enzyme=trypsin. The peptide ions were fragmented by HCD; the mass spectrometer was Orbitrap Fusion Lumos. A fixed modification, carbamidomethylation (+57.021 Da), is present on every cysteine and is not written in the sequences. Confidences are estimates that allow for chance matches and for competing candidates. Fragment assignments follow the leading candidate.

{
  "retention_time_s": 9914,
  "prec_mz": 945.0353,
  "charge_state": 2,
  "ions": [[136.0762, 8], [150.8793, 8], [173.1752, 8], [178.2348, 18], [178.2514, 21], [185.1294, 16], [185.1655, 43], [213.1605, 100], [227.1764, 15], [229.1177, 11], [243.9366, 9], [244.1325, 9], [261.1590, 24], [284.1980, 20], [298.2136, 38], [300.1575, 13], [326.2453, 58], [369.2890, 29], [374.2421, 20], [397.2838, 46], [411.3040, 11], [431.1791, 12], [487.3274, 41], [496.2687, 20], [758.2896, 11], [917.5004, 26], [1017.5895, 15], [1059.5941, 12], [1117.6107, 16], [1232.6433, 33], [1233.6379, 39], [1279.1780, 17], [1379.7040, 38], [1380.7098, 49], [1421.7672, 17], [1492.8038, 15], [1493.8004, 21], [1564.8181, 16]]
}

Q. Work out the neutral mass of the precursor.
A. The m/z less the proton mass (1.00728), all multiplied by 2, is 1888.056 Da.

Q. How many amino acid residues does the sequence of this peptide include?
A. The peptide is 17 residues long.

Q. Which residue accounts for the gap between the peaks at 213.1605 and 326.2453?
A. Measured gap 113.0848 versus residue mass 113.0841: a match to leucine or isoleucine (L/I).

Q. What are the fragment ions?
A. 261.1590 y2 +NK, 374.2421 y3 +L, 487.3274 y4 +L, 917.5004 y8, 1117.6107 y10 +TV, 1232.6433 y11 +D, 1379.7040 y12 +F, 1492.8038 y13 +L, 213.1605 b2 +VL, 326.2453 b3 +L, 397.2838 b4 +A, 244.1325 y2-NH3, 185.1655 a2, 369.2890 a4, 185.1294 int LA, 227.1764 int LL, 298.2136 int LLA, 431.1791 int DTVD, 1233.6379 y11 isotope, 1380.7098 y12 isotope, 1493.8004 y13 isotope

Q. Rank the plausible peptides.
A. {"VLLALFDTVDDTVLLNK": 0.99}

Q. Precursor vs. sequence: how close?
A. The calculated m/z equals 945.0351; accordingly, the error equals +0.2 ppm.

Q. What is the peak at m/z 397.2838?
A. The ion b4 gives the peak at m/z 397.2838; it corresponds to the first 4 residues (VLLA), charge 1+.

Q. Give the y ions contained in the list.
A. y2, y3, y4, y8, y10, y11, y12 and y13.

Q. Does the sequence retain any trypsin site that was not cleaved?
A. Missed cleavages: none.